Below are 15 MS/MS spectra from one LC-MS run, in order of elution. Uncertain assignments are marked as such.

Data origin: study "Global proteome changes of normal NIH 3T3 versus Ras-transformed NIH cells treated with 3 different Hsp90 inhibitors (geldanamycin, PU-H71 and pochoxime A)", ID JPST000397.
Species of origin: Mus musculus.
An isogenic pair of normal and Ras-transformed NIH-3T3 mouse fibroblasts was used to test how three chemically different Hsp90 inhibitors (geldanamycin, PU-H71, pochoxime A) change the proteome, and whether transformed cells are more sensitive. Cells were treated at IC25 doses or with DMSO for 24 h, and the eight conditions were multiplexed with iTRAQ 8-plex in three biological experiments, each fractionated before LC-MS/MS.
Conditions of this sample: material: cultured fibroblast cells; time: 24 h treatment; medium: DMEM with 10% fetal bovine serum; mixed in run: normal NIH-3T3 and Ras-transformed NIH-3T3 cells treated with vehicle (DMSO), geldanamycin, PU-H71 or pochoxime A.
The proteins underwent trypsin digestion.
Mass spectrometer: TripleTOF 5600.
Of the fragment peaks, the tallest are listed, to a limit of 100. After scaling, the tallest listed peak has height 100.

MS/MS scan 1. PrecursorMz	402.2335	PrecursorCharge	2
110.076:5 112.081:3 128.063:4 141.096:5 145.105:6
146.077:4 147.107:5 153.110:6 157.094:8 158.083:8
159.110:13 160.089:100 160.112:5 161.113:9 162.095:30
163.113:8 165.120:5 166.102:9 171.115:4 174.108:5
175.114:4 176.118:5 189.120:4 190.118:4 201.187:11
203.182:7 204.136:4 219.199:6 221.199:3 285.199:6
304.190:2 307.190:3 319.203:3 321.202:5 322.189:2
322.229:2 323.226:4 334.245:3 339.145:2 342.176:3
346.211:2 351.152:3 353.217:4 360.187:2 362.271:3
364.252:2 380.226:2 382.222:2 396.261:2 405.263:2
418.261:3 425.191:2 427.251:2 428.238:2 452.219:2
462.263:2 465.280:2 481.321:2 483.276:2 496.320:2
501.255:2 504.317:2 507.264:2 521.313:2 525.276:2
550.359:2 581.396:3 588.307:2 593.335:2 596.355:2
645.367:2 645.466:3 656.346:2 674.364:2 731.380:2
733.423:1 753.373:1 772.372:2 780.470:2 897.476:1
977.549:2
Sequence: unassigned

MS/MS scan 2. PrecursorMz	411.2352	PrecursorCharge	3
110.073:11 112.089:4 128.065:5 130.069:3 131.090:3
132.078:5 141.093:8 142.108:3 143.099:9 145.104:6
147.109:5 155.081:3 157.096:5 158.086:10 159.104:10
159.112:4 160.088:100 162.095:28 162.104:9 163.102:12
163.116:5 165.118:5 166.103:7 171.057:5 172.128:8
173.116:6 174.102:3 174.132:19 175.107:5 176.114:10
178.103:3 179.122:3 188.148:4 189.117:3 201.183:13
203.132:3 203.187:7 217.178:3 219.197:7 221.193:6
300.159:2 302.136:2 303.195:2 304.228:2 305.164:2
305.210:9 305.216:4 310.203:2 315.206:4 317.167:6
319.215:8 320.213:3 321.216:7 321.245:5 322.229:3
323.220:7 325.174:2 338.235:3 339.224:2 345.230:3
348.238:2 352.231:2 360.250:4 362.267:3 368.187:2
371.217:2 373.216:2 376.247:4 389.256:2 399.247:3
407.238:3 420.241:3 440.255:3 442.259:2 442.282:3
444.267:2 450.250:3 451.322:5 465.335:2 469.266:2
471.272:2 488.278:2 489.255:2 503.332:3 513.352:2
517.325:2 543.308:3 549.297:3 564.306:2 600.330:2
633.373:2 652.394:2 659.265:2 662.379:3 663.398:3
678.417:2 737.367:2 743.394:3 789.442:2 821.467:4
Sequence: no confident match

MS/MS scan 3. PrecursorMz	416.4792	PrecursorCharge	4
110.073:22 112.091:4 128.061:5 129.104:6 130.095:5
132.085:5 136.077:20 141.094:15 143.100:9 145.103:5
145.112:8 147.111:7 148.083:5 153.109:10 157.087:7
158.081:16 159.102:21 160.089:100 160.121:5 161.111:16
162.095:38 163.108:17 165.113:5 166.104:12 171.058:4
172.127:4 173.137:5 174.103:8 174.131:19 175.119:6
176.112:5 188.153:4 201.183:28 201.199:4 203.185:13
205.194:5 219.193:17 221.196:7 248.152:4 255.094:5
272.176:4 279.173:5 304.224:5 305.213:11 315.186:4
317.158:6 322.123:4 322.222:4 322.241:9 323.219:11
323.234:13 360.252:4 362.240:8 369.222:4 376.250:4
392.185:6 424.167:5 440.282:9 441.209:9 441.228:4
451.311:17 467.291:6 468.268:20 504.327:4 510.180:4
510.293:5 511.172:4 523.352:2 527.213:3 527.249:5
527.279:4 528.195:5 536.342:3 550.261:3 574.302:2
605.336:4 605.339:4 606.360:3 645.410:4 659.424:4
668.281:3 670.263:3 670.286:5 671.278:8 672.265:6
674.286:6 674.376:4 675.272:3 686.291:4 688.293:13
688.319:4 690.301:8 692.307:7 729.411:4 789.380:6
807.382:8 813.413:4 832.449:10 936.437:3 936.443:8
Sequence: [iTRAQ8plex]-YHSDEYIK[iTRAQ8plex]
Conf.: 0.90
Modified residues: an iTRAQ 8-plex tag on the N-terminus and an iTRAQ 8-plex tag on K8; Theoretical neutral mass: 1661.8874 Da; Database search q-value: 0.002; Order not fixed by the main ion series: S3-D4
Assignments:
- 451.311: y1+
- 468.268: b1+
- 605.336: b2+
- 807.382: b4+
- 936.437: b5+
- 550.261: b6++
- 789.380: b4-H2O+
- 440.282: a1+
- 110.073: imm. H
- 136.077: imm. Y
- 305.213: intact tag

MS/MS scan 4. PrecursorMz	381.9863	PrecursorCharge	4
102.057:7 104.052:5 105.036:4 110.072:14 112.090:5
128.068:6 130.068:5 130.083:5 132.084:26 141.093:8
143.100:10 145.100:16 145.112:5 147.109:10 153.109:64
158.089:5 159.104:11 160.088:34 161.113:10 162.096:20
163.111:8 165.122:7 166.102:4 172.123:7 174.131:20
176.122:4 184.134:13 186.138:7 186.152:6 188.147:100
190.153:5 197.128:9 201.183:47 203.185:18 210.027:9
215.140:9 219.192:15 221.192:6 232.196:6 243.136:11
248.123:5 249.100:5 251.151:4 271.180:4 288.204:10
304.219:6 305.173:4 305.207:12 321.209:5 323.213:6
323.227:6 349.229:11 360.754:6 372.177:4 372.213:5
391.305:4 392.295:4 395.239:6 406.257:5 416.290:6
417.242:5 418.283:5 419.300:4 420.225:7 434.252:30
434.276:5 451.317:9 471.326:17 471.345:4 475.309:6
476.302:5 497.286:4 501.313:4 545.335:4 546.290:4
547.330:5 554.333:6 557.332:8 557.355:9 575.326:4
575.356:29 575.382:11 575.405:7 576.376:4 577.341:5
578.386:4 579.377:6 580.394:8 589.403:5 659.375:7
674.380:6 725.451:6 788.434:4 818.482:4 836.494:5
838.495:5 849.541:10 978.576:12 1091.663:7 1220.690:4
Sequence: [iTRAQ8plex]-ELEEIRK[iTRAQ8plex]
Conf.: 0.25
Other contenders: [iTRAQ8plex]-ELEELRK[iTRAQ8plex] (confidence 0.25); [iTRAQ8plex]-ELK[iTRAQ8plex]EEIR (confidence 0.20); [iTRAQ8plex]-EIEEK[iTRAQ8plex]LR (confidence 0.10)
Assignments (top candidate):
- 451.317: y1+
- 360.754: y3++
- 849.541: y4+
- 978.576: y5+
- 1091.663: y6+
- 434.252: b1+
- 547.330: b2+
- 589.403: y2-H2O+
- 406.257: a1+

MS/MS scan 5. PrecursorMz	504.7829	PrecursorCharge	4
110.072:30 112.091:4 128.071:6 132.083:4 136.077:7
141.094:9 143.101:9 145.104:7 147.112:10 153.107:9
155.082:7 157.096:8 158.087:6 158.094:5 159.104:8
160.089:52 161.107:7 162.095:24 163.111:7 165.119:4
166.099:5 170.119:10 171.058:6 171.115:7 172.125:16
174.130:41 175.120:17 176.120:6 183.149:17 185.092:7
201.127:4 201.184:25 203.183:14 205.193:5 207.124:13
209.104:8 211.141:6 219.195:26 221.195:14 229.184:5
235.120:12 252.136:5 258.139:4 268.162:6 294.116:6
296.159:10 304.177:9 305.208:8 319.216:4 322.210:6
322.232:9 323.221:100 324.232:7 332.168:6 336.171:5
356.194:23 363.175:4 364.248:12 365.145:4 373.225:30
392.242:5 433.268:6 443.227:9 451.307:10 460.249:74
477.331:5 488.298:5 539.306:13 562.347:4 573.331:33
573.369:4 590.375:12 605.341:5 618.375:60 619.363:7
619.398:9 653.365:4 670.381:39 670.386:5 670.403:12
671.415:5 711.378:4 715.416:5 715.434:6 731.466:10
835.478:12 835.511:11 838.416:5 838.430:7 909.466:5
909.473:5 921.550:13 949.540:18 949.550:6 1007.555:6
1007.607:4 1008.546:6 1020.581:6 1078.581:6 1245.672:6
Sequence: [iTRAQ8plex]-QFMREAAYLAGLVSR
Conf.: 0.35
Assignments:
- 175.120: y1+
- 715.434: y7+
- 949.550: y9+
- 1020.581: y10+
- 653.365: y12++
- 433.268: b1+
- 711.378: b3+
- 158.094: y1-NH3+
- 1008.546: precursor++
- 136.077: imm. Y

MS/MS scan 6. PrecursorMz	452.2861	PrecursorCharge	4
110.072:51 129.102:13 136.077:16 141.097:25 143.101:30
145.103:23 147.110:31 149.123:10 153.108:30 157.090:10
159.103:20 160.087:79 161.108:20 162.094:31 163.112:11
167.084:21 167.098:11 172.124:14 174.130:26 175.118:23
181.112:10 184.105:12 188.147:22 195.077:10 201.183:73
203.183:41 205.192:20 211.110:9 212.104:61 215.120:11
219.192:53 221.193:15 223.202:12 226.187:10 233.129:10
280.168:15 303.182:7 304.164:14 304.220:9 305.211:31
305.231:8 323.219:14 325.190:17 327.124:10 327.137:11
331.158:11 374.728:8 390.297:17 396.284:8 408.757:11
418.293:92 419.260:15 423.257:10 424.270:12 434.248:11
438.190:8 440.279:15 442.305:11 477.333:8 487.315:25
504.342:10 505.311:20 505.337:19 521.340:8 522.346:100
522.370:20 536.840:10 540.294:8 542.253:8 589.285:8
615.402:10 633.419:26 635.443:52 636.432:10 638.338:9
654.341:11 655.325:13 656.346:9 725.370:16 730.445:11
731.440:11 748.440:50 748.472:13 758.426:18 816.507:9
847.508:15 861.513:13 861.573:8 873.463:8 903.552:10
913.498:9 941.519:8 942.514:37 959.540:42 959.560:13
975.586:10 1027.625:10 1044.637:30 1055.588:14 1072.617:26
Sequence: no confident match

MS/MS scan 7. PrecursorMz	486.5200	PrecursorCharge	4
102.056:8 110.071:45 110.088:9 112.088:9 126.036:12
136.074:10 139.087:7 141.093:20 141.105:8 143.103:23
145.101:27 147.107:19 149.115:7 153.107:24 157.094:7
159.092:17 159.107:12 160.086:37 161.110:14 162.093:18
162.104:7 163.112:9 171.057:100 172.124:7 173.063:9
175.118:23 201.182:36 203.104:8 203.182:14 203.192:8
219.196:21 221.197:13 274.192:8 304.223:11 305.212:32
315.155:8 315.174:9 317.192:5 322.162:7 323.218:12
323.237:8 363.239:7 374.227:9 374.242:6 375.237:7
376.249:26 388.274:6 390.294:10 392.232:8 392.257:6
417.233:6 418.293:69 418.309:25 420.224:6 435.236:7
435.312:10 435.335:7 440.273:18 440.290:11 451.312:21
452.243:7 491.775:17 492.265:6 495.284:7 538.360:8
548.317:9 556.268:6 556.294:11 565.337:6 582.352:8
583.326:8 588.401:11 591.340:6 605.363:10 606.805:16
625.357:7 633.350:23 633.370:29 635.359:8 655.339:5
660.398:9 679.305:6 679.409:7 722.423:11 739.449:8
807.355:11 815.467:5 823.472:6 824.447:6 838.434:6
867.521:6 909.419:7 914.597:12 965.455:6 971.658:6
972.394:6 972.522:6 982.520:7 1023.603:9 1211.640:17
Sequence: no reliable match

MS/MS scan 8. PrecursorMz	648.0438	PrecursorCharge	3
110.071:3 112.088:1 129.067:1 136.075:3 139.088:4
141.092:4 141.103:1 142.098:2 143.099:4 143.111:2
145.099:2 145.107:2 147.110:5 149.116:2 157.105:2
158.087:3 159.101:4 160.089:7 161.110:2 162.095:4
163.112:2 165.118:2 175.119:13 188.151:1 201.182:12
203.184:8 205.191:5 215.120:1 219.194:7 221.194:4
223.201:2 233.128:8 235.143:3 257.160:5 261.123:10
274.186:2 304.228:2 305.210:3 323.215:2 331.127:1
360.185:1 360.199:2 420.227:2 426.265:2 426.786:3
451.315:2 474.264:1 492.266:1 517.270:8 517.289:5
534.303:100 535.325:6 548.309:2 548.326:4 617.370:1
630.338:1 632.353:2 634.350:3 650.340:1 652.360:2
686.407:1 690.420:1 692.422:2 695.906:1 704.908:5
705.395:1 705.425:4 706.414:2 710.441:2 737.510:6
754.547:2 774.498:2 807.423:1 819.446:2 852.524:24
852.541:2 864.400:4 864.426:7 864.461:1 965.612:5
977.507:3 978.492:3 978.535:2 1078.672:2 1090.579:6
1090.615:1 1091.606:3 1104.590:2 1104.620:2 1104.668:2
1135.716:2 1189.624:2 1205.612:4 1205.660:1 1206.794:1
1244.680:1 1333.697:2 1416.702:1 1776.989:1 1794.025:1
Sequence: [iTRAQ8plex]-K[iTRAQ8plex]DILGASDPYVR
Conf.: 0.99
Modified residues: an iTRAQ 8-plex tag on the N-terminus and an iTRAQ 8-plex tag on K1; Theoretical neutral mass: 1941.1145 Da; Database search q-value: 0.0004; Order not fixed by the main ion series: A6-D8, P9-Y10
Assignments:
- 175.119: y1+
- 274.186: y2+
- 534.303: y4+
- 864.426: y8+
- 977.507: y9+
- 1090.579: y10+
- 1205.612: y11+
- 737.510: b1+
- 852.541: b2+
- 965.612: b3+
- 1135.716: b5+
- 704.908: b8++
- 257.160: y2-NH3+
- 420.227: y3-NH3+
- 517.270: y4-NH3+
- 695.906: b8-H2O++
- 233.128: internal PY-CO
- 261.123: internal PY
- 112.088: imm. R-NH3
- 136.075: imm. Y
- 305.210: intact tag

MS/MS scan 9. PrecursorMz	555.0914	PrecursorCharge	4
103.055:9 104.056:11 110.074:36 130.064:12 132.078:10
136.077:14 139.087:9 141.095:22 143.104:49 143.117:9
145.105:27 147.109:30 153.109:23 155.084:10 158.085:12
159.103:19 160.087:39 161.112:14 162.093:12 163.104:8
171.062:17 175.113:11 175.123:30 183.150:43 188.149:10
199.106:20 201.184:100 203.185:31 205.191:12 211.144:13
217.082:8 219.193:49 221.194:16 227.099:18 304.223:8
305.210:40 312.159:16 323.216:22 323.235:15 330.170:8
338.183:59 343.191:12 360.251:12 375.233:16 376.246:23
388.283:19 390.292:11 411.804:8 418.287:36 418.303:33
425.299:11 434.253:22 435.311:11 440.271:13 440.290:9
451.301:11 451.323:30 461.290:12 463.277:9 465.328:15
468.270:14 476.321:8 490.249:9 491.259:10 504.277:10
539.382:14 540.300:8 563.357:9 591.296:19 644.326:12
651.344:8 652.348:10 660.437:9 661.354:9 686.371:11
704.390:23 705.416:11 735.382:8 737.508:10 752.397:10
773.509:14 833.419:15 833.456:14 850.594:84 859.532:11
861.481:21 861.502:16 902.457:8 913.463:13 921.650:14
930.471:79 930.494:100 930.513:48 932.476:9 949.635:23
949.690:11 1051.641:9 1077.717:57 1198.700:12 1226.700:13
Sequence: [iTRAQ8plex]-LK[iTRAQ8plex]VQPIPELSELSR
Conf.: 0.99
Modified residues: an iTRAQ 8-plex tag on the N-terminus and an iTRAQ 8-plex tag on K2; Theoretical neutral mass: 2216.3354 Da; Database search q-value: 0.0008; Order not fixed by the main ion series: V3-Q4, P5-I6, P7-E8, L9-S10, L12-R14
Assignments:
- 375.233: y3+
- 504.277: y4+
- 704.390: y6+
- 930.494: y8+
- 418.303: b1+
- 850.594: b2+
- 1077.717: b4+
- 686.371: y6-H2O+
- 913.463: y8-NH3+
- 305.210: intact tag

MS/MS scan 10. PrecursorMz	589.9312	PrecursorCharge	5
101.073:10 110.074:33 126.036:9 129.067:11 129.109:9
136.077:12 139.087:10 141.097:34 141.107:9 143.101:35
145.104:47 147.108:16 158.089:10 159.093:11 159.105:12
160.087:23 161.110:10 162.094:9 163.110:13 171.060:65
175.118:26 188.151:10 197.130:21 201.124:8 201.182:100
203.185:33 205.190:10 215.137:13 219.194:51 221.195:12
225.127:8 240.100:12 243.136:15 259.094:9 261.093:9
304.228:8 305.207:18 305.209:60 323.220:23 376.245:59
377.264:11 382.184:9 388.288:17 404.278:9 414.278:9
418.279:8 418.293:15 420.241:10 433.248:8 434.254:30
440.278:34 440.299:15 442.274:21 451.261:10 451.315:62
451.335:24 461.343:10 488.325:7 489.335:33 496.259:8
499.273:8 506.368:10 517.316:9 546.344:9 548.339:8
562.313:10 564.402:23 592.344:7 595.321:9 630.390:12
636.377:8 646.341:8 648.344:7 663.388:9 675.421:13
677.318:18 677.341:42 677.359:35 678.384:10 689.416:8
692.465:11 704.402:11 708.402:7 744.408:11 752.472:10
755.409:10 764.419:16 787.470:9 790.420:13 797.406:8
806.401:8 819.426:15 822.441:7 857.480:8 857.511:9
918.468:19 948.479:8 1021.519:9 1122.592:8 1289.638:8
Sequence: [iTRAQ8plex]-GEEGIQVREIMC[Carbamidomethyl]IQK[iTRAQ8plex]DK[iTRAQ8plex]
Conf.: 0.55
Assignments:
- 451.315: y1+
- 376.245: y4+++
- 677.341: b4+
- 790.420: b5+
- 918.468: b6+
- 708.402: b10++
- 548.339: y2-H2O+
- 305.209: intact tag

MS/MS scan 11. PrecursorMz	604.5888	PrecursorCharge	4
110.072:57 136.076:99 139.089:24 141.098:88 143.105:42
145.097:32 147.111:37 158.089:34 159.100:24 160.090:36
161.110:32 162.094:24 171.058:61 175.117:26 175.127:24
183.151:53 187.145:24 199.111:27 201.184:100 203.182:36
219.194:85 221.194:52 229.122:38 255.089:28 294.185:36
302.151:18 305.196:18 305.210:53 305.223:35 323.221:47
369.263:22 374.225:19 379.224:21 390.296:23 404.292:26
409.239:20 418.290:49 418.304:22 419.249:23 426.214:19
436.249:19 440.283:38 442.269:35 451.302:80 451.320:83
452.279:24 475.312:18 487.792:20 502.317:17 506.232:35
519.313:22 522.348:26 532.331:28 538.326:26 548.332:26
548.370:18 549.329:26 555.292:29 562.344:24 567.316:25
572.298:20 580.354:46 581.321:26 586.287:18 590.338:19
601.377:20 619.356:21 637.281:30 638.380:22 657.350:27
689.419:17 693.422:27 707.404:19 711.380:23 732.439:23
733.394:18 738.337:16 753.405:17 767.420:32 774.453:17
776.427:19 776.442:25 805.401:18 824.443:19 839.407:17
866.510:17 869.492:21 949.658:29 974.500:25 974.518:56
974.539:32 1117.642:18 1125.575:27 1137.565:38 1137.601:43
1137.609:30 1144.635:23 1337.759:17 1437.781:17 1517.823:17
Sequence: none found

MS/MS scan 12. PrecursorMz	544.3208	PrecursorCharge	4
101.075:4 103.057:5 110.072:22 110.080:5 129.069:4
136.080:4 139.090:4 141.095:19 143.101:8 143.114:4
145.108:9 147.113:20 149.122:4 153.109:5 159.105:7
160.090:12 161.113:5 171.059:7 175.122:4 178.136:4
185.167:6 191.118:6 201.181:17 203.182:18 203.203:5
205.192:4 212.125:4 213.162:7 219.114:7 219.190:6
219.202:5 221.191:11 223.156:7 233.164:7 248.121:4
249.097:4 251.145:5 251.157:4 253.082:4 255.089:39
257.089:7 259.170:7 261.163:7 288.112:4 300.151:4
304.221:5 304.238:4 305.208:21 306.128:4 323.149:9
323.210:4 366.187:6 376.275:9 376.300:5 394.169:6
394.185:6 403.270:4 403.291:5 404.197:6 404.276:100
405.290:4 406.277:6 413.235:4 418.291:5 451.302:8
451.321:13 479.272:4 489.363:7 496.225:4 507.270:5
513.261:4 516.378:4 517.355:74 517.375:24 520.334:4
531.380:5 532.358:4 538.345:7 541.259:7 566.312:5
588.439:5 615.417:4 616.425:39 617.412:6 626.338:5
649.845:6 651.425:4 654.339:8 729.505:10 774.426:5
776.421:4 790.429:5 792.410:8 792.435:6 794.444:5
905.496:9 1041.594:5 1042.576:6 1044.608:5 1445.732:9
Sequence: no confident match

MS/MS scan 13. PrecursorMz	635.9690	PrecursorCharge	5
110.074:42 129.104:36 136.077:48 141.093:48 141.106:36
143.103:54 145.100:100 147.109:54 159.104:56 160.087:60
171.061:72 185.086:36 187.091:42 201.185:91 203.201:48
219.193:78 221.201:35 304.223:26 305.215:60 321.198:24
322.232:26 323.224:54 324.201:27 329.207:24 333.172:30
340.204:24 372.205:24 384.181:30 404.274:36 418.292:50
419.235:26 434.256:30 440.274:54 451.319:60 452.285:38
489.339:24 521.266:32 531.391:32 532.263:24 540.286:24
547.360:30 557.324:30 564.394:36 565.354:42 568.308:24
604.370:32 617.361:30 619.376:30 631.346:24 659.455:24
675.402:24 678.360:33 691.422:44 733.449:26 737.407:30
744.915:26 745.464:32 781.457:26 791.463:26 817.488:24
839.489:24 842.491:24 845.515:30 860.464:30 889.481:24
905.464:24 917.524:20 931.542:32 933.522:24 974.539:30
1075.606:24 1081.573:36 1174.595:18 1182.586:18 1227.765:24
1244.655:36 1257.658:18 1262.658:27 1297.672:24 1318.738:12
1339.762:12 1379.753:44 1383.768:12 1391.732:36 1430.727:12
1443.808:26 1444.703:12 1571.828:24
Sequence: no reliable match

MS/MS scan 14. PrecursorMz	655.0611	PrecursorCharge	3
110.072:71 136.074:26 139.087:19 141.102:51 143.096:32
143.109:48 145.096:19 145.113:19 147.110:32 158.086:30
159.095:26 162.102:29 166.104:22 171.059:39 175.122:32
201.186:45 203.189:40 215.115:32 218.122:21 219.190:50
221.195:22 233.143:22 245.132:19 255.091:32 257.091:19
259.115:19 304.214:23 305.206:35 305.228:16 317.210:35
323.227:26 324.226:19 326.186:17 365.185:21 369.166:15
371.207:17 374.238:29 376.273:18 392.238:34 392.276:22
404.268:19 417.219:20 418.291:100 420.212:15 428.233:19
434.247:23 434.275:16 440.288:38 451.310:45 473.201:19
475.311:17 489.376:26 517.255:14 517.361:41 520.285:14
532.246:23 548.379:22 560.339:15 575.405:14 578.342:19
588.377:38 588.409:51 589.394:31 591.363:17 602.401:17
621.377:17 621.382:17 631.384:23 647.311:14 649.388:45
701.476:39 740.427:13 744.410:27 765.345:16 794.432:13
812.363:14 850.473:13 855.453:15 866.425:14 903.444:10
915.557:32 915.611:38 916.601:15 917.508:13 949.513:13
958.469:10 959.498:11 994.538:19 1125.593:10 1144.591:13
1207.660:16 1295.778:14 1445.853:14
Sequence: unassigned

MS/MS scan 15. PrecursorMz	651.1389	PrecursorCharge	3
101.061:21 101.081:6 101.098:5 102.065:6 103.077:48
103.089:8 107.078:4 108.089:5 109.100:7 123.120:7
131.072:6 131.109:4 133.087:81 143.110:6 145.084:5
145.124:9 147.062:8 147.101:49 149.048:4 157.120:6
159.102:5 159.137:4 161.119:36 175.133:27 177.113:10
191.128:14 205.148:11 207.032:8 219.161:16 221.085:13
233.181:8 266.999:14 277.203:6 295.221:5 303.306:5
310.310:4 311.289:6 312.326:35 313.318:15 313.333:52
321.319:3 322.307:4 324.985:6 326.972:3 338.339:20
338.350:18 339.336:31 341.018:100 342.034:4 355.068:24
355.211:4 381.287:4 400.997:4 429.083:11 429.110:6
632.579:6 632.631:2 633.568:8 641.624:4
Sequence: no reliable match